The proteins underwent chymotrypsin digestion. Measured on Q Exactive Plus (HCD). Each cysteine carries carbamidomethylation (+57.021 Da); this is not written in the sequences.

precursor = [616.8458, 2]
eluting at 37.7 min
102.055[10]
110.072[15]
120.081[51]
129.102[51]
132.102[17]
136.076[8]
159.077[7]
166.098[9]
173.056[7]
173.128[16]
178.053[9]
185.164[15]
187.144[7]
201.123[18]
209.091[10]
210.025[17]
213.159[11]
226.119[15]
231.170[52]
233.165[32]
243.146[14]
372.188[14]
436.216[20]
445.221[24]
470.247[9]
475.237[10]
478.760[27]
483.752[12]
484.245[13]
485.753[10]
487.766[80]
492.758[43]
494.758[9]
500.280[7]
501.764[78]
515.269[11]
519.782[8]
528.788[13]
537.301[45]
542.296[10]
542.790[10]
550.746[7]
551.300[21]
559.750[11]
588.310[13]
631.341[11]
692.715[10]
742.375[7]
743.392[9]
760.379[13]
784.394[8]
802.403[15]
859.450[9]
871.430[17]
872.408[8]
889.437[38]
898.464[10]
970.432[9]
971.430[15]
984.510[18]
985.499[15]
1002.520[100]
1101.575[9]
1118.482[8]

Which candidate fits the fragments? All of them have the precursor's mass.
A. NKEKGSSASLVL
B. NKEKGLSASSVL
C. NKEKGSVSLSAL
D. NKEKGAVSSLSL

Chosen: A (NKEKGSSASLVL). b and y ions matched to peaks: 11 for A, 9 for B, 7 for C and 6 for D.

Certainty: confident
Interpreted peaks: 102.055 [imm. E], 132.102 [y1], 159.077 [int SA], 173.128 [int SL-28], 201.123 [int SL], 213.159 [y2-18], 226.119 [b2-17], 231.170 [y2], 243.146 [b2], 372.188 [b3], 436.216 [b9-18(2+)], 445.221 [b9(2+)], 492.758 [b10-18(2+)], 500.280 [b4], 501.764 [b10(2+)], 542.296 [b11-18(2+)], 542.790 [b11-17(2+)], 551.300 [b11(2+)], 784.394 [b8-18], 802.403 [b8], 871.430 [b9-18], 872.408 [b9-17], 889.437 [b9], 984.510 [b10-18], 985.499 [b10-17], 1002.520 [b10]